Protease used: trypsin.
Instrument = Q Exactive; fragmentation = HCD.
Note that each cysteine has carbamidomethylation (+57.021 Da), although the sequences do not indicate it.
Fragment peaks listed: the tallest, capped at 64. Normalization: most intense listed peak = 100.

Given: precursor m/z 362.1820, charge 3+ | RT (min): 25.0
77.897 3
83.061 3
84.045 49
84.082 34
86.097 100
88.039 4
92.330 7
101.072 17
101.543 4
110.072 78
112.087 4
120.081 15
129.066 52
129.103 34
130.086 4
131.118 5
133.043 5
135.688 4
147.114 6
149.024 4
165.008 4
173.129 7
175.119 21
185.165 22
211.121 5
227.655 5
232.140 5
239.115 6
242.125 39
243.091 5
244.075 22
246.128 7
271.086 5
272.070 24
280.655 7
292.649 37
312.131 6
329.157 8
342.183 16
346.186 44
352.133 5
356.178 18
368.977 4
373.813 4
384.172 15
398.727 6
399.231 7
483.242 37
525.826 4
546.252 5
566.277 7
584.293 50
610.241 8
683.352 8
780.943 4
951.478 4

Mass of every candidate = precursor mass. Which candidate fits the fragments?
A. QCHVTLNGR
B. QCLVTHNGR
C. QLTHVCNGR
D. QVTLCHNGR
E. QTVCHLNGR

Final answer: B, QCLVTHNGR. Matched b and y ions by option: 4 for A, 10 for B, 3 for C, 5 for D and 3 for E.

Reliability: 0.99
Fragment assignments: 84.045 -> imm. Q-17, 86.097 -> imm. L/I, 101.072 -> a1, 110.072 -> imm. H, 112.087 -> imm. R-17, 133.043 -> imm. C(cam), 175.119 -> y1, 211.121 -> internal-TH-28, 232.140 -> y2, 239.115 -> internal-TH, 242.125 -> y4^2, 271.086 -> b2-18, 272.070 -> b2-17, 292.649 -> y5^2, 329.157 -> y3-17, 342.183 -> y6^2, 346.186 -> y3, 356.178 -> parent-18^3, 384.172 -> b3-18, 398.727 -> y7^2, 483.242 -> y4, 566.277 -> y5-18, 584.293 -> y5, 683.352 -> y6